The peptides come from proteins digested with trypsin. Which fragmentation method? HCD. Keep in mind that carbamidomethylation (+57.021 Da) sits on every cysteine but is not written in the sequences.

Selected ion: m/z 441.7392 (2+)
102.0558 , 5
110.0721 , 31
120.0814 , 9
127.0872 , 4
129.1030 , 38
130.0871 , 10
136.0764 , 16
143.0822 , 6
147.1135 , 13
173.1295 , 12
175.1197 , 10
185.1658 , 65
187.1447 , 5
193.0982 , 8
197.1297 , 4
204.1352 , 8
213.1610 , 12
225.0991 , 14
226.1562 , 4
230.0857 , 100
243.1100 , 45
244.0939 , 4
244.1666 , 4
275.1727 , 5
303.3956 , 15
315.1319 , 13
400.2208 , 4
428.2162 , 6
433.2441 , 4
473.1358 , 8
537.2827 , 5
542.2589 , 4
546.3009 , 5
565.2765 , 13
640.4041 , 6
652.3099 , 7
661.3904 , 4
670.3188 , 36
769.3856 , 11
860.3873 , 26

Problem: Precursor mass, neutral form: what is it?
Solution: The expression (m/z − 1.00728) × 2 evaluates to 881.464 Da.

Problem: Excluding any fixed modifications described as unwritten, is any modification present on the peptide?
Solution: No, none to report.

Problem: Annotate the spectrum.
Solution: 243.1100 [y(2)] | 542.2589 [y(5)] | 670.3188 [y(7)] | 769.3856 [y(8)] | 213.1610 [b(2)] | 225.0991 [y(2)-H2O] | 652.3099 [y(7)-H2O] | 185.1658 [a(2)] | 244.0939 [int GAD] | 315.1319 [int GADA] | 110.0721 [imm(H)]

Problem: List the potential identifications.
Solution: IVGADAIHS (near certain, 99%)

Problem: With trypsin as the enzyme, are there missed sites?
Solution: It has none.

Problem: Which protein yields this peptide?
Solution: Distal membrane arm assembly component 2 (Dmac2, Q9VPC1), residues 276 to 284.

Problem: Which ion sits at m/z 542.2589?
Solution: That's y(5) at m/z 542.2589, in other words the last 5 residues (DAIHS), charge 1+.

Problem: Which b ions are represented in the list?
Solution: b2.